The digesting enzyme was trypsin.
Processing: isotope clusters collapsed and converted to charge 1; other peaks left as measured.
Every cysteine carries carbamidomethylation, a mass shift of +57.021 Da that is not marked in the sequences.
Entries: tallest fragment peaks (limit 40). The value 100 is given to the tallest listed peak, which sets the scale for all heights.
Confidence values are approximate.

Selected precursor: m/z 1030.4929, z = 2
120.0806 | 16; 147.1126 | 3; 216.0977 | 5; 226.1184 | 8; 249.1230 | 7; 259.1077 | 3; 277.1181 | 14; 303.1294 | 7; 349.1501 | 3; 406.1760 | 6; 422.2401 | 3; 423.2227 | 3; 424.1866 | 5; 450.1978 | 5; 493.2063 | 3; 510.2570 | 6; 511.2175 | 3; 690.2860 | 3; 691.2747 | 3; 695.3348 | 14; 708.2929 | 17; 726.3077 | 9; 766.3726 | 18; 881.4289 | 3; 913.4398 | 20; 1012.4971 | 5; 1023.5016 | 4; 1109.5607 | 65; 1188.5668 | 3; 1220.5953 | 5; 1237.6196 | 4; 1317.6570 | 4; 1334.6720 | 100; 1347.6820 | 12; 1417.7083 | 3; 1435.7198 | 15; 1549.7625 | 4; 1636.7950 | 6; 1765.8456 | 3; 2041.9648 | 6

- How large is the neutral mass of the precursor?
  By the relation M = (m/z − 1.00728) × 2, M is 2058.971 Da.

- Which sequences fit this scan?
    EFFSNTPQPVFAGQSFEK [near certain, 99%]

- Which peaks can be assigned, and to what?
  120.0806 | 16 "Imm-F"; 147.1126 | 3 "y1"; 216.0977 | 5 "internal NT"; 226.1184 | 8 "internal PQ"; 249.1230 | 7 "a2"; 259.1077 | 3 "b2-H2O"; 277.1181 | 14 "b2"; 303.1294 | 7 "internal SNT"; 349.1501 | 3 "internal FSN"; 406.1760 | 6 "b3-H2O"; 422.2401 | 3 "internal PQPV"; 423.2227 | 3 "y3"; 424.1866 | 5 "b3"; 450.1978 | 5 "internal FSNT"; 493.2063 | 3 "b4-H2O"; 510.2570 | 6 "y4"; 511.2175 | 3 "b4"; 690.2860 | 3 "n/a"; 691.2747 | 3 "n/a"; 695.3348 | 14 "y6"; 708.2929 | 17 "b6-H2O"; 726.3077 | 9 "b6"; 766.3726 | 18 "y7"; 881.4289 | 3 "n/a"; 913.4398 | 20 "y8"; 1012.4971 | 5 "n/a"; 1023.5016 | 4 "n/a"; 1109.5607 | 65 "y10"; 1188.5668 | 3 "n/a"; 1220.5953 | 5 "y11-NH3"; 1237.6196 | 4 "y11"; 1317.6570 | 4 "y12-NH3"; 1334.6720 | 100 "y12"; 1347.6820 | 12 "n/a"; 1417.7083 | 3 "y13-H2O"; 1435.7198 | 15 "y13"; 1549.7625 | 4 "y14"; 1636.7950 | 6 "y15"; 1765.8456 | 3 "y16-H2O"; 2041.9648 | 6 "n/a"

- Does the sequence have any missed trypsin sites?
  The peptide contains none.

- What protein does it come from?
  Intron-binding protein aquarius isoform X1 (LOC104213116, A0A1U7UXT2, Nicotiana sylvestris), residues 1038 to 1055; the same sequence is also encoded elsewhere (other genes: 1).